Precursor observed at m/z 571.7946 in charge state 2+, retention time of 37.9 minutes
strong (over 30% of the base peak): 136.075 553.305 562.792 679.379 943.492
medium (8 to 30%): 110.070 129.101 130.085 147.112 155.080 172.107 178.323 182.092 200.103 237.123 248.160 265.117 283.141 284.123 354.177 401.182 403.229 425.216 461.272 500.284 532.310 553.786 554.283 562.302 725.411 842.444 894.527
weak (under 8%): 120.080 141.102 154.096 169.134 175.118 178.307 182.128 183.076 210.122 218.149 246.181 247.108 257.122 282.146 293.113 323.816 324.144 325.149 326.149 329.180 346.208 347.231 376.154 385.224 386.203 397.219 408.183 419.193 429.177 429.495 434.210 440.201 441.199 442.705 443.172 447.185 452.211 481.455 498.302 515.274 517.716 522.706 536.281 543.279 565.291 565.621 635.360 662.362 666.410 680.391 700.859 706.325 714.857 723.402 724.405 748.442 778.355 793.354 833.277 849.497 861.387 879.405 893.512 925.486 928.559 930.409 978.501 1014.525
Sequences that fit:
1. QATYFANTVK (prob. 99%)
Formula: C52H79N13O16 | Error: -1.9 ppm | Backbone bonds with an ion: 9 of 9 | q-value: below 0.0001 | Neutral mass: 1141.575 Da | Termini: one end was not made by the enzyme
Peaks accounted for:
147.112,y1
246.181,y2
347.231,y3
461.272,y4
532.310,y5
679.379,y6
842.444,y7
943.492,y8
1014.525,y9
200.103,b2
129.101,y1-H2O
130.085,y1-NH3
925.486,y8-H2O
182.092,b2-H2O
183.076,b2-NH3
283.141,b3-H2O
284.123,b3-NH3
447.185,b4-NH3
778.355,b7-H2O
879.405,b8-H2O
172.107,a2
562.792,p-H2O^2
237.123,internal-TY-CO
247.108,internal-TY-H2O
265.117,internal-TY
386.203,internal-ANTV
120.080,imm(F)
136.075,imm(Y)

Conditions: Species in the dataset: Yarrowia lipolytica and Rhodotorula toruloides. Sample conditions: strain: IFO0880; material: cells; method: label-free data-dependent acquisition, Orbitrap Fusion Lumos. The proteins were cleaved with trypsin. These are HCD spectra.